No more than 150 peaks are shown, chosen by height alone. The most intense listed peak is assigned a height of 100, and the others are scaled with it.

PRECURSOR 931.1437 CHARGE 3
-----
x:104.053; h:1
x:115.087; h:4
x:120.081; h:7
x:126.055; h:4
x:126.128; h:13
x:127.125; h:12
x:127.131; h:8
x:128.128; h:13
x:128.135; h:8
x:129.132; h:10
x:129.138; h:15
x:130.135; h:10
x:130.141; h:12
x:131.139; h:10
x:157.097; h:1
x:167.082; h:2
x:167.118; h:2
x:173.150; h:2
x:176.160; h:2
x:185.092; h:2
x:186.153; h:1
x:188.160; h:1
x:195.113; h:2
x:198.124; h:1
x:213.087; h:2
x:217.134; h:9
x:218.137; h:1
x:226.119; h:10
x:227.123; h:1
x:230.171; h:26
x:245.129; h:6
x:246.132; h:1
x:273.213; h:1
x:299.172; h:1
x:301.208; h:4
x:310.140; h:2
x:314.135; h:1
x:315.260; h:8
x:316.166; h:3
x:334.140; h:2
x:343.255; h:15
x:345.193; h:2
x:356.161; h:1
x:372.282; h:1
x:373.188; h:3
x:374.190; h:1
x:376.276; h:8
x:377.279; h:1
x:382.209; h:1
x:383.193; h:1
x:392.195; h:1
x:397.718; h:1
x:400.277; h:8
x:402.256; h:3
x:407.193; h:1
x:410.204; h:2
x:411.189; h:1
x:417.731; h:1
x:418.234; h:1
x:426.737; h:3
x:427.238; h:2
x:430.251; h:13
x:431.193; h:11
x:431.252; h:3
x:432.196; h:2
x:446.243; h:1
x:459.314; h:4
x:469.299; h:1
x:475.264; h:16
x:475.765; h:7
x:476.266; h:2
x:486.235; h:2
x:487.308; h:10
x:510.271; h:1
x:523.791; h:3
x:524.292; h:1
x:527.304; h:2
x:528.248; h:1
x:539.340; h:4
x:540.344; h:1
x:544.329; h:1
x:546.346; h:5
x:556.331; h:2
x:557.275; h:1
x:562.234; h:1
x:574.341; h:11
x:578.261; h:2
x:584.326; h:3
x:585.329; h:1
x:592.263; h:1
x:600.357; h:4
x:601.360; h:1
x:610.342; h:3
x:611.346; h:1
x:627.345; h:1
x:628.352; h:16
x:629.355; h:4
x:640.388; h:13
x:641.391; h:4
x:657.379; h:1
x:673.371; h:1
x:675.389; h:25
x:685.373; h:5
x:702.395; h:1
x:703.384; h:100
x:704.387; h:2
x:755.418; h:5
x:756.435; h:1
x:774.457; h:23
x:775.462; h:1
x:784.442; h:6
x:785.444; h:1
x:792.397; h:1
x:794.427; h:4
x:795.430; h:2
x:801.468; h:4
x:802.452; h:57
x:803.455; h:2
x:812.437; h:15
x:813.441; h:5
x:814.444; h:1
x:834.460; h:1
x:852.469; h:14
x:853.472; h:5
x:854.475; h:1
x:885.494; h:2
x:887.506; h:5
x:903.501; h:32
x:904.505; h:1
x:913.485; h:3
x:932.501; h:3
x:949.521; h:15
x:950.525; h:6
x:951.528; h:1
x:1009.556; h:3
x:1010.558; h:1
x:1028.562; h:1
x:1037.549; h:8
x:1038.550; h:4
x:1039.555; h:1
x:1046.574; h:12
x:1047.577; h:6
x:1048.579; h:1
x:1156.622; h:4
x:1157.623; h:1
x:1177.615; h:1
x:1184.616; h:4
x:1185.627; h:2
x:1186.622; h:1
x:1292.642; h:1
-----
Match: [+229.1629]-AEPTPSPQFPFADMPPPDTYK[+229.1629]
Estimated probability: 0.99
Monoisotopic mass: 2790.3980 Da; Cleavages seen: 16 of 20; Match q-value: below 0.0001; Measured neutral mass: 2790.409 Da
Peak labels: 376.28 [y1 +K[+229.1629]]; 539.34 [y2 +Y]; 640.39 [y3 +T]; 755.42 [y4 +D]; 852.47 [y5 +P]; 426.74 [y5^2+]; 949.52 [y6 +P]; 475.26 [y6^2+]; 1046.57 [y7 +P]; 523.79 [y7^2+]; 1177.62 [y8 +M]; 1292.64 [y9 +D]; 301.21 [b1 +[+229.1629]-A]; 430.25 [b2 +E]; 527.30 [b3 +P]; 628.35 [b4 +T]; 812.44 [b6 +PS]; 1037.55 [b8 +PQ]; 1184.62 [b9 +F]; 834.46 [y5-H2O]; 417.73 [y5-H2O^2+]; 1028.56 [y7-H2O]; 610.34 [b4-H2O]; 794.43 [b6-H2O]; 273.21 [a1]; 402.26 [a2]; 600.36 [a4]; 784.44 [a6]; 1009.56 [a8]; 1156.62 [a9]; 310.14 [internal PPD]; 314.14 [internal PDT]; 316.17 [internal PFA]; 334.14 [internal FAD]; 373.19 [internal PQF]; 383.19 [internal PTPS]; 392.20 [internal FPF]; 407.19 [internal PPPD]; 410.20 [internal PSPQ]; 411.19 [internal PPDT]; 431.19 [internal PFAD]; 557.28 [internal PSPQF]; 562.23 [internal PFADM]; 104.05 [imm M]; 120.08 [imm F]; 230.17 [cleaved tag]; 126.13 [tag reporter]; 127.13 [tag reporter]; 127.13 [tag reporter]; 128.13 [tag reporter]; 128.14 [tag reporter]; 129.13 [tag reporter]; 129.14 [tag reporter]; 130.14 [tag reporter]; 130.14 [tag reporter]; 131.14 [tag reporter]; 374.19 [internal PQF 13C]; 377.28 [y1 13C]; 418.23 [y5-H2O^2+ 13C]; 427.24 [y5^2+ 13C]; 431.25 [b2 13C]; 432.20 [internal PFAD 13C]; 475.77 [y6^2+ 13C]; 476.27 [y6^2+ 13C2]; 524.29 [y7^2+ 13C]; 540.34 [y2 13C]; 601.36 [a4 13C]; 611.35 [b4-H2O 13C]; 629.36 [b4 13C]; 641.39 [y3 13C]; 785.44 [a6 13C]; 795.43 [b6-H2O 13C]; 813.44 [b6 13C]; 814.44 [b6 13C2]; 853.47 [y5 13C]; 854.48 [y5 13C2]; 950.53 [y6 13C]; 951.53 [y6 13C2]; 1010.56 [a8 13C]; 1038.55 [b8 13C]; 1039.56 [b8 13C2]; 1047.58 [y7 13C]; 1048.58 [y7 13C2]; 1157.62 [a9 13C]; 1185.63 [b9 13C]; 1186.62 [b9 13C2]

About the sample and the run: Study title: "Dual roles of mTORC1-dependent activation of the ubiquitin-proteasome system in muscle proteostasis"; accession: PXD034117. Organism: Mus musculus. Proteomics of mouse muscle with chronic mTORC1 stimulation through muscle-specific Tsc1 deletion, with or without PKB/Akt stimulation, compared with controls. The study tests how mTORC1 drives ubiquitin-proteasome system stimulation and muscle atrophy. The digest was prepared with trypsin. Note that the instrument was Q Exactive HF.